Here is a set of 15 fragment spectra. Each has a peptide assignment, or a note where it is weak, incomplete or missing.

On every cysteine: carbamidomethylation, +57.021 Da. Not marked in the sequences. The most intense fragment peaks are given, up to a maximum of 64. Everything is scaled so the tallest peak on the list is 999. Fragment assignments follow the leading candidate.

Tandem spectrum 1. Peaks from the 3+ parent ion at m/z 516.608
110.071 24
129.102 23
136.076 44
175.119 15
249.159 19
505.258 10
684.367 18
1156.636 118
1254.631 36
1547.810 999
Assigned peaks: 175.119 is y1 +R | 1156.636 is y9 | 505.258 is b4 | 1254.631 is y10-NH3 | 684.367 is y11-NH3²⁺ | 249.159 is a2 | 1547.810 is precursor | 136.076 is immonium Y
ID: YLDLRRPEMAQR (very likely, 90%)
Backbone bonds with an ion: 3 of 11 | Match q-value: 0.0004 | From protein: Aspartate--tRNA ligase (aspS, Q8XCI7)

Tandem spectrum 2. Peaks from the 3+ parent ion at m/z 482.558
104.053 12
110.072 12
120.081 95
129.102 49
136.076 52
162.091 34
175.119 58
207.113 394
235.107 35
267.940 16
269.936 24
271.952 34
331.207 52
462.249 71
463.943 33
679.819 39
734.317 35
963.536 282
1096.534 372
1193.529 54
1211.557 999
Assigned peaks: 175.119 is y1 +R | 331.207 is y3 +GV | 462.249 is y4 +M | 1096.534 is y10 | 1211.557 is y11 +D | 679.819 is y12²⁺ +F | 235.107 is b2 +SF | 734.317 is b7 | 1193.529 is y11-H2O | 207.113 is a2 | 104.053 is immonium M | 120.081 is immonium F | 136.076 is immonium Y
ID: SFDGRGNYSMGVR (near certain, 99%)
Backbone bonds with an ion: 7 of 12 | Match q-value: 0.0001 | From protein: Large ribosomal subunit protein uL5 (rplE, P62401)

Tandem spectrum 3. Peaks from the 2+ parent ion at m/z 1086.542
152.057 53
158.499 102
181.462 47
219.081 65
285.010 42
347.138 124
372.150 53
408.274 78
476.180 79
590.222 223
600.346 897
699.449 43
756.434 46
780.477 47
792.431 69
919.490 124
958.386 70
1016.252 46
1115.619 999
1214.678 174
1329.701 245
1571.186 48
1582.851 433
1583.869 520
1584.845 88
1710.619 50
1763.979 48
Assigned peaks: 600.346 is y5 | 756.434 is y7 +GV | 919.490 is y8 +Y | 1115.619 is y10 +PV | 1214.678 is y11 +V | 1329.701 is y12 +D | 1582.851 is y15 +PGV | 219.081 is b2 +M(+15.99)A | 347.138 is b3 +Q | 476.180 is b4 +E | 590.222 is b5 +N | 958.386 is b9 | 372.150 is int(QEN)
ID: M(+15.99)AQENPGVDVPVYGVPINTR (near certain, 99%)
Backbone bonds with an ion: 10 of 19 | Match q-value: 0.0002 | From protein: CDP-diacylglycerol--serine O-phosphatidyltransferase PssA (pssA, P23830)

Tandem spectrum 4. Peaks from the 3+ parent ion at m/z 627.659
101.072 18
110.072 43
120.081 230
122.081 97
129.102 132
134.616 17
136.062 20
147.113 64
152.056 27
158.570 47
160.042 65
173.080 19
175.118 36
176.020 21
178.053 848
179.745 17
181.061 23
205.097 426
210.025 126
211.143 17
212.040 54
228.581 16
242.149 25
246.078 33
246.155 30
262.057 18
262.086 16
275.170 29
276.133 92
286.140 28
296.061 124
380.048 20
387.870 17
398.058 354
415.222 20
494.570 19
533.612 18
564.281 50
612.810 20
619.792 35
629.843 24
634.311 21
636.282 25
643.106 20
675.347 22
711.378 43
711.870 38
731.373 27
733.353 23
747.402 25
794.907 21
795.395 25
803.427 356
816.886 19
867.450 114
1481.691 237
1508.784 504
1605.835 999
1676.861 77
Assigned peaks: 147.113 is y1 +K | 275.170 is y2 +Q | 747.402 is y8 | 629.843 is y12²⁺ | 711.378 is y13²⁺ +Y | 1508.784 is y14 +S | 1605.835 is y15 +P | 803.427 is y15²⁺ | 1676.861 is y16 +A | 867.450 is y17²⁺ +G | 205.097 is b2 +FG | 276.133 is b3 +A | 129.102 is y1-H2O | 415.222 is y4-H2O | 794.907 is b16-H2O²⁺ | 795.395 is b16-NH3²⁺ | 242.149 is int(LQ) | 101.072 is immonium Q | 120.081 is immonium F
ID: FGAPSYNRLQAAATSAQK (near certain, 99%)
Backbone bonds with an ion: 9 of 17 | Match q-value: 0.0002 | From protein: Phosphoglucomutase (pgm, P36938)

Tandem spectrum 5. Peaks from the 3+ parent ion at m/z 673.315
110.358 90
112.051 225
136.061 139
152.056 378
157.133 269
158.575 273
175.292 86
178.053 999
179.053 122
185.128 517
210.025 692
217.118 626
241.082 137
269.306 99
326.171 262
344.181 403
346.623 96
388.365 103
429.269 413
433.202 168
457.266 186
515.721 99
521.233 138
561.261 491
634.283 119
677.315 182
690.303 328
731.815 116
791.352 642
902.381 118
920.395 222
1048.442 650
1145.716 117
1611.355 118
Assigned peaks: 433.202 is y3 +EER | 561.261 is y4 +Q | 690.303 is y5 +E | 791.352 is y6 +T | 920.395 is y7 +E | 1048.442 is y8 +Q | 185.128 is b2 +AL | 902.381 is y7-H2O | 515.721 is y8-H2O²⁺ | 157.133 is a2
ID: ALNVEEQSVQETEQEER (very likely, 90%)
Backbone bonds with an ion: 7 of 16 | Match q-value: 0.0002 | From protein: Ribonuclease E (rne, P21513)

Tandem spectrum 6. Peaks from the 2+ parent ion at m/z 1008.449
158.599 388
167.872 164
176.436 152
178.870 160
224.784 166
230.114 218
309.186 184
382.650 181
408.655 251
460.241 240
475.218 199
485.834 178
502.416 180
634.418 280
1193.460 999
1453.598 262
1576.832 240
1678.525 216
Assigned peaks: 460.241 is y4 | 1193.460 is y11 | 1453.598 is y13 +FL | 230.114 is b2 +QT | 475.218 is b4-NH3
ID: QTVYAFLGDGEMDEPESK (toss-up, 60%)

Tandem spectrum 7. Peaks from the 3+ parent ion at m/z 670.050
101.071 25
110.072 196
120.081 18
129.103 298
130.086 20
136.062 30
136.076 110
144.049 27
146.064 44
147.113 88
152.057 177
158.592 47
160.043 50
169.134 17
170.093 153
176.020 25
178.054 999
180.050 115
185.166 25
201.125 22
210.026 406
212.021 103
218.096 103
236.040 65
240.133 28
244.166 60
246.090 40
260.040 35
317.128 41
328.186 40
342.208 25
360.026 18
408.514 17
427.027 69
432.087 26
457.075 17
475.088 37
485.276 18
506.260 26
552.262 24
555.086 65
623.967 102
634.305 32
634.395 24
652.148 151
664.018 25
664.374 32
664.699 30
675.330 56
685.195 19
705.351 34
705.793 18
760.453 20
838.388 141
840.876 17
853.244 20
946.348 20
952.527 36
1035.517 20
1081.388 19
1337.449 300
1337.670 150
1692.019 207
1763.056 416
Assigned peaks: 147.113 is y1 +K | 244.166 is y2 +P | 1692.019 is y15 | 1763.056 is y16 +A | 246.090 is b2 +NM | 317.128 is b3 +A | 129.103 is y1-H2O | 130.086 is y1-NH3 | 218.096 is a2 | 664.374 is precursor-NH3³⁺ | 110.072 is immonium H
ID: NMAGSLVRHEIIKTTLPK (toss-up, 60%)

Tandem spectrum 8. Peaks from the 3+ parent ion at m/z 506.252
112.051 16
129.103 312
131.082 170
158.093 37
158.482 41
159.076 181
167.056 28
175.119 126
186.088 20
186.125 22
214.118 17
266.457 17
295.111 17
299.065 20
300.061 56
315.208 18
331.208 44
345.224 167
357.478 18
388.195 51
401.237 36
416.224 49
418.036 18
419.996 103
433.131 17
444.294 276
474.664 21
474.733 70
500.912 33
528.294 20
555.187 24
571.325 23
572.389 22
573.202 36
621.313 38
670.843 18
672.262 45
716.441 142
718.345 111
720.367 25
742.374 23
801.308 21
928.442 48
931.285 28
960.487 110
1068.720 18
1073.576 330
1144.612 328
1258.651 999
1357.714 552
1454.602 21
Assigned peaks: 175.119 is y1 +R | 718.345 is y6 | 1258.651 is y11 | 928.442 is b8 | 158.093 is y1-NH3 | 621.313 is y11-NH3²⁺
ID: (-17.03)-QFDALLQEQSAQR (likely, 80%)

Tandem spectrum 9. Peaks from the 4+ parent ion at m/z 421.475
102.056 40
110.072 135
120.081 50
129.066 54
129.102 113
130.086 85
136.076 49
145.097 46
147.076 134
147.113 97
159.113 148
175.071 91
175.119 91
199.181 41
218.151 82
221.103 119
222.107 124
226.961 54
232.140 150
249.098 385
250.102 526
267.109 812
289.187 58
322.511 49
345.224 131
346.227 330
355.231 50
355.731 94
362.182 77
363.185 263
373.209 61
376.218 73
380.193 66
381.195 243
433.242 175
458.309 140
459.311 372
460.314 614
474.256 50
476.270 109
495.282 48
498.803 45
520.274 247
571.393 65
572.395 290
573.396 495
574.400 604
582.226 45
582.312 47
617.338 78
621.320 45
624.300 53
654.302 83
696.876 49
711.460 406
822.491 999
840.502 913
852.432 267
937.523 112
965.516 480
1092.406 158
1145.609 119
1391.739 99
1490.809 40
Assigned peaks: 147.113 is y1 +K | 218.151 is y2 +A | 289.187 is y3 +A | 145.097 is y3²⁺ | 376.218 is y4 +S | 433.242 is y5 +G | 520.274 is y6 +S | 621.320 is y7 +T | 175.071 is b2 +SS | 852.432 is b8 | 965.516 is b9 +L | 322.511 is b9³⁺ | 582.312 is b11²⁺ +PT | 129.102 is y1-H2O | 130.086 is y1-NH3 | 1391.739 is y14-H2O | 1490.809 is y15-H2O | 474.256 is b9-H2O²⁺ | 1145.609 is b11-H2O | 147.076 is a2 | 937.523 is a9 | 110.072 is immonium H
ID: SSVGHIRDLPTSGSAAK (near certain, 99%)
Backbone bonds with an ion: 10 of 16 | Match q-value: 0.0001 | From protein: DNA topoisomerase 1 (topA, P06612)

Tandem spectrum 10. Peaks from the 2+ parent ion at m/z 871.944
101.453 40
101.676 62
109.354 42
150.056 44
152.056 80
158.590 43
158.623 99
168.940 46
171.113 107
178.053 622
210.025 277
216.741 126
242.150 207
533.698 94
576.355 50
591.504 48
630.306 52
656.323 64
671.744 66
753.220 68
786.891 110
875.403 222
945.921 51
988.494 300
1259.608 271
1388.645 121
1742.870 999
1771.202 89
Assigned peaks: 875.403 is y8 | 988.494 is y9 +L | 1259.608 is y12 +GDV | 630.306 is y12²⁺ | 1388.645 is y13 +E | 786.891 is y15²⁺ +AL | 171.113 is b2 +VA | 242.150 is b3 +A | 656.323 is b7 | 1742.870 is precursor
ID: VAALEGDVLGSYQHGAR (very likely, 90%)
Backbone bonds with an ion: 7 of 16 | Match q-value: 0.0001 | From protein: Elongation factor Ts (tsf, P0A6P3)

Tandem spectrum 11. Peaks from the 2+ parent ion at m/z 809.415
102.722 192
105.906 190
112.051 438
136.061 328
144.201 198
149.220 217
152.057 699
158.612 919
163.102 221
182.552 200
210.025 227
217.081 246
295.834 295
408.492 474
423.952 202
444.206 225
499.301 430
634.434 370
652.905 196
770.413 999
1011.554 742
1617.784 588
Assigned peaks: 499.301 is y5 | 770.413 is y8 +GVD | 1011.554 is y10 +LQ | 217.081 is b2 +TD | 444.206 is b4 +LN
ID: TDLNYLQGVDGPIGR (very likely, 90%)
Backbone bonds with an ion: 5 of 14 | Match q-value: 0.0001 | From protein: Guanosine-inosine kinase (gsk, P0AEW8)

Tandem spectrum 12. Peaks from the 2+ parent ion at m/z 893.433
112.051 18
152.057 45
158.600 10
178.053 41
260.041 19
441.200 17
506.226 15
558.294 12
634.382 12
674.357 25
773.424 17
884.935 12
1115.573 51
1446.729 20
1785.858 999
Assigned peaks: 674.357 is y6 | 773.424 is y7 +V | 1115.573 is y11 | 558.294 is y11²⁺ | 1446.729 is y14 +TTE | 441.200 is b4 | 884.935 is precursor-NH3²⁺ | 1785.858 is precursor
ID: (-17.03)-QEVTTEGGLDVAGQRDK (very likely, 90%)
Backbone bonds with an ion: 5 of 16 | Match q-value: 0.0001 | From protein: Pyridoxine 5'-phosphate synthase (pdxJ, P0A795)

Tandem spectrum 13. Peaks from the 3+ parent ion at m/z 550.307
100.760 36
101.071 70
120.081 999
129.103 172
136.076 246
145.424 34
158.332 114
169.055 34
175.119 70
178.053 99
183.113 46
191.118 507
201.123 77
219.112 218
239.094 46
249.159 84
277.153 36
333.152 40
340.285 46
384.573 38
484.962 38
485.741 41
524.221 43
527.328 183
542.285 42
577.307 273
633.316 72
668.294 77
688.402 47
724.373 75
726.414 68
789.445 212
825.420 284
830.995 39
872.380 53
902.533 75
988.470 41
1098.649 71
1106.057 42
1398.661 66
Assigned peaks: 688.402 is y7 | 789.445 is y8 +T | 902.533 is y9 +L | 1098.649 is y11 +PV | 219.112 is b2 +AF | 129.103 is y1-H2O | 201.123 is y2-NH3 | 191.118 is a2 | 333.152 is int(FAN) | 120.081 is immonium F
ID: AFFANPVLTGAVDKAK (very likely, 90%)
Backbone bonds with an ion: 5 of 15 | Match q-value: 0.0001 | From protein: 2,3-bisphosphoglycerate-independent phosphoglycerate mutase (gpmI, Q8XDE9)

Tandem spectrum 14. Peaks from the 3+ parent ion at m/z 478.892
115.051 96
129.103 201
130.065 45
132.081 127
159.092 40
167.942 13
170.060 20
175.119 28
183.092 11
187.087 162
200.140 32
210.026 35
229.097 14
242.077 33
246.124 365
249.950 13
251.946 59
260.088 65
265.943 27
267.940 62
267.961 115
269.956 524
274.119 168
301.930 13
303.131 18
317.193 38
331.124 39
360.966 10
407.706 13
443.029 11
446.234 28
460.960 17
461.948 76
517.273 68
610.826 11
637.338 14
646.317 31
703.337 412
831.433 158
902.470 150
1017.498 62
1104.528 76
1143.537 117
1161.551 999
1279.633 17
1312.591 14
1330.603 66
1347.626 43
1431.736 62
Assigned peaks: 175.119 is y1 +R | 317.193 is y3 +AA | 446.234 is y4 +E | 517.273 is y5 +A | 646.317 is y6 +E | 703.337 is y7 +G | 831.433 is y8 +K | 902.470 is y9 +A | 1017.498 is y10 +D | 1104.528 is y11 +S | 1161.551 is y12 +G | 1347.626 is y13 +W | 274.119 is b2 +SW | 407.706 is y8-NH3²⁺ | 1143.537 is y12-H2O | 1330.603 is y13-NH3 | 246.124 is a2 | 200.140 is int(AK) | 242.077 is int(GSD-H2O) | 260.088 is int(GSD) | 331.124 is int(GSDA) | 159.092 is immonium W
ID: SWGSDAKGEAEAAR (near certain, 99%)
Backbone bonds with an ion: 12 of 13 | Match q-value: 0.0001 | From protein: Uncharacterized protein YgaM (ygaM, P0ADQ9)

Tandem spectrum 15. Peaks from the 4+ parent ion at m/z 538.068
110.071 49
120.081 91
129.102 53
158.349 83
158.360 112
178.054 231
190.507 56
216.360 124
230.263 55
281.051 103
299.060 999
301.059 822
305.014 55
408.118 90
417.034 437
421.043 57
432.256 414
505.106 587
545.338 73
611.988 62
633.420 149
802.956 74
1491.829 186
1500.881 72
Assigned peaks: 432.256 is y4 | 545.338 is y5 +I | 1491.829 is b14 | 802.956 is b15²⁺ +I | 120.081 is immonium F
ID: FSPRPVKAPATPLEIISVAR (toss-up, 60%)

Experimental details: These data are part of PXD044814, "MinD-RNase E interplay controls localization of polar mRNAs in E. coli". Species of origin: Escherichia coli. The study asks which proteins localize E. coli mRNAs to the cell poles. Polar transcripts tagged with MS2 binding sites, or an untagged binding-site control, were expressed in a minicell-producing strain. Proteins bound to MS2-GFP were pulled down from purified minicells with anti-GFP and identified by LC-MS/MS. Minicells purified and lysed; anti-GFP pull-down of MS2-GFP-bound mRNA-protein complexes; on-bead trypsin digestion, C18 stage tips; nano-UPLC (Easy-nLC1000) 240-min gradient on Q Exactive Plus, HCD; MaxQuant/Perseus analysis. The protease here was trypsin. Instrument: Q Exactive Plus. The software merged each recognised isotope cluster into one peak at charge 1.